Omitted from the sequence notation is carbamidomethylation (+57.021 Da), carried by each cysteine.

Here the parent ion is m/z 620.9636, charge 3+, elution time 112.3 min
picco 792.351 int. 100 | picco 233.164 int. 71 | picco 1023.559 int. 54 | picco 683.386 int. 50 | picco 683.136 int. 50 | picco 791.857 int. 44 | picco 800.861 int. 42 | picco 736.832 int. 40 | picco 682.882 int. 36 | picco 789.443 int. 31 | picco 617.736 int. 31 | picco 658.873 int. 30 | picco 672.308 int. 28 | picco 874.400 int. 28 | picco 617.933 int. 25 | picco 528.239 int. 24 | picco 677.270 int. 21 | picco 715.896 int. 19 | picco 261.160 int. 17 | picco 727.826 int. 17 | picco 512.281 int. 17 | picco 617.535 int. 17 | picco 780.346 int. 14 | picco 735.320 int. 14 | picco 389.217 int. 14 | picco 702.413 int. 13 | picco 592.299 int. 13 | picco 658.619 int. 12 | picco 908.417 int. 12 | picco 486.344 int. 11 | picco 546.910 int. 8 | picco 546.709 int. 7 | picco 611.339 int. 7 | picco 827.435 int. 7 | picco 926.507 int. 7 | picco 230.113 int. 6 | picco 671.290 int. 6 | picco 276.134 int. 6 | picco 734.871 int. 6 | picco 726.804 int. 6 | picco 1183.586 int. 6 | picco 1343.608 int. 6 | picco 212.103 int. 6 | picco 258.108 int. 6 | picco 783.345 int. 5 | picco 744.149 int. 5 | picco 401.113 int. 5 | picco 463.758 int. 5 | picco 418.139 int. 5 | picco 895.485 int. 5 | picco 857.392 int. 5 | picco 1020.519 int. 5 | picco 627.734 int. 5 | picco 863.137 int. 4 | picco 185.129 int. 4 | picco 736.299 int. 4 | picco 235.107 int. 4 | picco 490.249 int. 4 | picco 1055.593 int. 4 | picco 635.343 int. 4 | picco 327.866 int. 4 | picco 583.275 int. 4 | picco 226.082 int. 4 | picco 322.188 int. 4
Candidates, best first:
1. LFQECCPHSTDRVVL (prob. 0.99)
PTMs: only the fixed ones; Formula: C79H125N23O25S2; Calculated mass: 1859.8658 Da; Precursor error: +1.7 ppm; Bond coverage: 10 of 14; From protein: Heterogeneous nuclear ribonucleoprotein K (HNRNPK, P61978); Residues: 180-194; Measured neutral mass: 1859.869 Da
Peak labels: 792.351 y13-NH3++ | 233.164 a2 | 1023.559 y9 | 791.857 y13-H2O++ | 800.861 y13++ | 736.832 y12++ | 789.443 y7 | 672.308 y11++ | 874.400 y14++ | 261.160 b2 | 727.826 y12-H2O++ | 512.281 y9++ | 389.217 b3 | 702.413 y6 | 592.299 y10++ | 486.344 y4 | 926.507 y8 | 230.113 internal-QE-CO | 276.134 internal-FQ | 1183.586 y10 | 1343.608 y11 | 258.108 internal-QE | 463.758 y8++ | 418.139 internal-QEC

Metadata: The sample originates from Homo sapiens. Sample details: material: cell lysate tryptic digest; method: 1D RP UHPLC-MS/MS, 360 min gradient. Fragmentation mode: HCD.